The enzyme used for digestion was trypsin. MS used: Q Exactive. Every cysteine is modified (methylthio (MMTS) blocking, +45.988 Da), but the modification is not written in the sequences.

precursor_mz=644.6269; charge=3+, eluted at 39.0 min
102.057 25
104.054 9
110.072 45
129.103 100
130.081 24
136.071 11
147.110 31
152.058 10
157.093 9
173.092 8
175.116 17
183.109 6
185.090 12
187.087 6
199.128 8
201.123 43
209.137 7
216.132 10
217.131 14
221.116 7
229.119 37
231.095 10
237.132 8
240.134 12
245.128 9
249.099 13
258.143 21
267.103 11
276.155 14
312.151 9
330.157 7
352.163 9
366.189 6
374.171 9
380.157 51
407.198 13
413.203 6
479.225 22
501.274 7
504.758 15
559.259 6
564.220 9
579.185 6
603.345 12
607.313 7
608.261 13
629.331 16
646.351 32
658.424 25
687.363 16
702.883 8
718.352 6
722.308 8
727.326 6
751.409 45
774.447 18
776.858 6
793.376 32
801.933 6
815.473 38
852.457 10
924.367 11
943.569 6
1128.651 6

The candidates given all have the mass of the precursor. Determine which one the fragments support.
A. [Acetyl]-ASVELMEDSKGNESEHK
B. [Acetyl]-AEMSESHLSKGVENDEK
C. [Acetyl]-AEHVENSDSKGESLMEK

Answer: C, [Acetyl]-AEHVENSDSKGESLMEK.

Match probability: 99%
Assignments:
- 129.10: y1-H2O+
- 380.16: b3+
- 110.07: Imm-H
- 793.38: y7+
- 147.11: y1+
- 479.23: b4+
- 258.14: y2-H2O+
- 504.76: y9++
- 276.16: y2+
- 608.26: b5+
- 407.20: y3+
- 924.37: b8+
- 374.17: int(LME)
- 352.16: a3+
- 104.05: Imm-M
- 722.31: b6+
- 607.31: y5+
- 776.86: y14++
- 718.35: y6-H2O+
- 727.33: y13++